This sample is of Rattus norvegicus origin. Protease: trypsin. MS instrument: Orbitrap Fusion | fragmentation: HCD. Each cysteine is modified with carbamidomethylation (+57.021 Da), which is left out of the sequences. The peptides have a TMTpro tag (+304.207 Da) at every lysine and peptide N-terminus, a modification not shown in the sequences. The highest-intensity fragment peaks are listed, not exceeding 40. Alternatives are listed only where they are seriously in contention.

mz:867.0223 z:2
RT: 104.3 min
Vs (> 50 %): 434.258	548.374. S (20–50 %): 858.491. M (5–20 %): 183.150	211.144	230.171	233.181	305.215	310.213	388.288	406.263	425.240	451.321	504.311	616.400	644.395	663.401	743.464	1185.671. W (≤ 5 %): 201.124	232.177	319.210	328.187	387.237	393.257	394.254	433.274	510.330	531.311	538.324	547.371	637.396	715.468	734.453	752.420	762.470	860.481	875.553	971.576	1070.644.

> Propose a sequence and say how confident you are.
EPLVDIVDPK
Probability correct: 99%

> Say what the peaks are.
mz,ion
548.37,y2
434.26,b1
858.49,b5
425.24,internal PLVD
406.26,a1
451.32,y1
305.22,intact tag
644.40,b3
211.14,internal PL
616.40,a3
663.40,y3
743.46,b4
183.15,internal PL-CO
1185.67,b8
310.21,internal PLV
971.58,b6
531.31,b2
538.32,internal PLVDI
328.19,internal LVD
762.47,y4
715.47,a4
1070.64,b7
637.40,internal PLVDIV
875.55,y5

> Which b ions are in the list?
b1, b2, b3, b4, b5, b6, b7 and b8.

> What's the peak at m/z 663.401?
At m/z 663.401: y3, corresponding to the last 3 residues (DPK), charge 1+.

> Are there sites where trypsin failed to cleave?
None present.

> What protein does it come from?
Protein arginine methyltransferase 8 (Prmt8, A0ABK0M8P3), residues 257 to 266 (not unique: other genes encoding it, 1).